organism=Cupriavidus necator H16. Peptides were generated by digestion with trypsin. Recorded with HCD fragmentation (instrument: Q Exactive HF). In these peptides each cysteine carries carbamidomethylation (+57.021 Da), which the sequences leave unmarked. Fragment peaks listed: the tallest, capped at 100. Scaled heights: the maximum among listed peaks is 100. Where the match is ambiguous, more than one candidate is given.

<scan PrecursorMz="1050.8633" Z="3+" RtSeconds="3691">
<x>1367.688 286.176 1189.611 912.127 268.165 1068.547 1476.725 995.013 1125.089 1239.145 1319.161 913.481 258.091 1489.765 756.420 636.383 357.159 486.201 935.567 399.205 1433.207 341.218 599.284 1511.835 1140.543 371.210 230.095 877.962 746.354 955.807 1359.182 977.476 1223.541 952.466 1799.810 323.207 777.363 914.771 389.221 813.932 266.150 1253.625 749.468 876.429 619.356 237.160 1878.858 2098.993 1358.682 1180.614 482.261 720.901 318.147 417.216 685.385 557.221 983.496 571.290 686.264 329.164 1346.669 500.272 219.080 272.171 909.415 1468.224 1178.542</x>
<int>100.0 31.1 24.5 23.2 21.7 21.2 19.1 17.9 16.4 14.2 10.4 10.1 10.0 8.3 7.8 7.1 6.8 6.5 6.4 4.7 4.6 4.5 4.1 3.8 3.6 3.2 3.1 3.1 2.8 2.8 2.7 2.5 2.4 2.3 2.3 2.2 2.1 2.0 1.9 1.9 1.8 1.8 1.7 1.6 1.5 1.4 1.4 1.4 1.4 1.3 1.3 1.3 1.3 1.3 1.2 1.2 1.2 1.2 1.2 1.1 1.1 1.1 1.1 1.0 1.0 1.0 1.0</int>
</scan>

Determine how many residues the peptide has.
28 amino acid residues.

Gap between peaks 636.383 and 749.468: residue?
The spacing of 113.085 matches leucine or isoleucine (L/I), whose residue mass is 113.084.

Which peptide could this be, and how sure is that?
VVSMPCVELFYAQDAAYRDSVLPPGLPR, almost certain

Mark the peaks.
219.080: SM internal; 230.095: PC-CO internal; 258.091: PC internal; 268.165: b3-H2O; 272.171: y2; 286.176: b3; 318.147: VSM internal; 357.159: PCV internal; 389.221: a4; 399.205: b4-H2O; 417.216: b4; 486.201: PCVE internal; 599.284: PCVEL internal; 619.356: y6-NH3; 636.383: y6; 685.385: y12^2; 720.901: y13^2; 746.354: PCVELF internal; 749.468: y7; 756.420: y14^2; 813.932: y15^2; 877.962: y16^2; 913.481: y17^2; 935.567: y9; 955.807: y25^3; 995.013: y18^2; 1068.547: y19^2; 1125.089: y20^2; 1180.614: y21-H2O^2; 1189.611: y21^2; 1239.145: y22^2; 1319.161: y23^2; 1358.682: y24-H2O^2; 1359.182: y24-NH3^2; 1367.688: y24^2; 1433.207: y25^2; 1476.725: y26^2; 1511.835: y14